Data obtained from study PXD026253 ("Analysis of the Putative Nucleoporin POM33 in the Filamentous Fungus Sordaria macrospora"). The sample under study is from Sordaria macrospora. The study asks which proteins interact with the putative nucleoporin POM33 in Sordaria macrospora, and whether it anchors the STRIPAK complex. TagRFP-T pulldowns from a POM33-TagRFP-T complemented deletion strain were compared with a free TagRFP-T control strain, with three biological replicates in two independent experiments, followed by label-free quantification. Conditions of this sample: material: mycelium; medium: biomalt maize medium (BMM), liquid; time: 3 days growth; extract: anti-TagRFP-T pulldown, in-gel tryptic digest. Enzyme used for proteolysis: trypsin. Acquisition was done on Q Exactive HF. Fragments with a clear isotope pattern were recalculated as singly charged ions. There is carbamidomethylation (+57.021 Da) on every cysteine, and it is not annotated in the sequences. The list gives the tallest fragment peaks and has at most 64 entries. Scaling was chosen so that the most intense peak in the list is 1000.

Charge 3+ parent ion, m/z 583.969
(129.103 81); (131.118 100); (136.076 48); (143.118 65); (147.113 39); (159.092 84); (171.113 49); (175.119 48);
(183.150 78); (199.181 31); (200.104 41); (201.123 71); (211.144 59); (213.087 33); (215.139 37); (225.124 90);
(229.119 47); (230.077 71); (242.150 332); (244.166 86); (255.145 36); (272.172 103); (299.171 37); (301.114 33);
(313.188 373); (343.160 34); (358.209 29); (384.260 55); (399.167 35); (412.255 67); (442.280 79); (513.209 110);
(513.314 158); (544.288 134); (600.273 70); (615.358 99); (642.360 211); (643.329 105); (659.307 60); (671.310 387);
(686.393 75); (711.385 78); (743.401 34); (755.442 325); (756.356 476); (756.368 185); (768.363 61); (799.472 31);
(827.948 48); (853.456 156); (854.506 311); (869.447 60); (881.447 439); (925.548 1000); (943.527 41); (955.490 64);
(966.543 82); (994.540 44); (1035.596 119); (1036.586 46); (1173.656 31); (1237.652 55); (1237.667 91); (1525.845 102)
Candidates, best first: {"ERAENAPIIPDWNPK": 0.99}
Elemental formula: C78H120N22O24 | Theoretical neutral mass: 1748.8846 Da | Cleavages seen: 9 of 14 | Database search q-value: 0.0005 | Order taken from the database: E1-N5, P10-D11
Labelled peaks: 147.113 = y1, 244.166 = y2, 358.209 = y3, 544.288 = y4, 756.368 = y6, 869.447 = y7, 600.273 = b5, 671.310 = b6, 768.363 = b7, 881.447 = b8, 994.540 = b9, 129.103 = y1-H2O, 853.456 = a8, 966.543 = a9, 399.167 = internal-PDW, 513.209 = internal-PDWN, 159.092 = Imm-W